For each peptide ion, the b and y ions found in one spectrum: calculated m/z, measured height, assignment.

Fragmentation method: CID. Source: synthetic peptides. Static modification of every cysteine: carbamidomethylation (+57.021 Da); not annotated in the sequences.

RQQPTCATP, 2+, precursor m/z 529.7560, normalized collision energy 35
217.118	3	y_2
285.167	1	b_2
288.155	1	y_3
386.182	1	b_6^2
413.226	5	b_3
421.701	3	b_7^2
472.224	100	b_8^2
549.234	1	y_5
611.326	1	b_5
646.286	4	y_6
771.357	1	b_6
774.345	1	y_7
842.394	5	b_7
902.404	1	y_8
943.441	53	b_8

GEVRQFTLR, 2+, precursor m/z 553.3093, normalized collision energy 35
175.119	3	y_1
187.071	1	b_2
221.624	1	b_4^2
285.653	1	b_5^2
286.140	1	b_3
288.203	1	y_2
332.692	1	y_5^2
359.188	1	b_6^2
389.251	2	y_3
409.711	1	b_7^2
410.743	1	y_6^2
442.241	2	b_4
460.277	100	y_7^2
466.253	1	b_8^2
524.799	2	y_8^2
536.319	11	y_4
570.299	1	b_5
664.378	6	y_5
717.368	2	b_6
818.416	2	b_7
820.479	1	y_6
919.547	1	y_7
931.500	6	b_8

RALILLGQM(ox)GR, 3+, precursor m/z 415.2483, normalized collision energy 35
171.118	1	b_3^2
175.119	1	y_1
190.092	1	y_3^2
228.146	1	b_2
232.140	15	y_2
254.121	5	y_4^2
282.632	38	y_5^2
284.202	13	b_5^2
339.174	58	y_6^2
340.745	72	b_6^2
341.230	72	b_3
369.255	45	b_7^2
379.176	14	y_3
395.716	7	y_7^2
433.285	3	b_8^2
452.258	2	y_8^2
454.314	22	b_4
506.802	70	b_9^2
507.234	70	y_4
535.313	1	b_10^2
544.318	1	y_10^2
564.256	100	y_5
567.398	97	b_5
677.340	15	y_6
680.482	21	b_6
737.503	3	b_7
790.424	1	y_7
865.562	1	b_8